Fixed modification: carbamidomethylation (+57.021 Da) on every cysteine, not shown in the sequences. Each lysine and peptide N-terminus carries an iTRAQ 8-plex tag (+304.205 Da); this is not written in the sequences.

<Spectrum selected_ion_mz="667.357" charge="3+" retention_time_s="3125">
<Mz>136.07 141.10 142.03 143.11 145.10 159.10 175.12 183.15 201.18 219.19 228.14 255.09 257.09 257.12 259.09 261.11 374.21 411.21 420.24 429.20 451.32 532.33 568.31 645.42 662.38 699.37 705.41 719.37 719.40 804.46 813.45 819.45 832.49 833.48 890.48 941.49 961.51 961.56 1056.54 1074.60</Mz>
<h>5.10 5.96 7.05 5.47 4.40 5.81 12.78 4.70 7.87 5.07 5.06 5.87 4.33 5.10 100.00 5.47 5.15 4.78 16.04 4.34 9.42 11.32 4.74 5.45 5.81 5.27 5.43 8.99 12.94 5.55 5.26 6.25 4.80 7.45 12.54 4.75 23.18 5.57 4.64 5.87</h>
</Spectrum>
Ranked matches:
#1 DIEGLINELNPAIER, probability 99%
Bonds covered: 7 of 14 | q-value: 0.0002 | Order not shown by the fragments: I2-E3, I6-N7, E8-L9, N10-E14
Fragment assignments: 175.12: y1; 699.37: y6; 941.49: y8; 420.24: b1; 662.38: b3; 719.40: b4; 832.49: b5; 568.31: y5-17

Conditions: The sample was taken from Arachis hypogaea. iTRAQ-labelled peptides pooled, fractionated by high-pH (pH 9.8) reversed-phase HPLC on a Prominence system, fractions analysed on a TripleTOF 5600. Conditions of this sample: run type: fraction series; material: shell; extract: high-pH reversed-phase peptide fraction; itraq channels: mixed treatment conditions. Protease: trypsin. MS/MS acquired on TripleTOF 5600.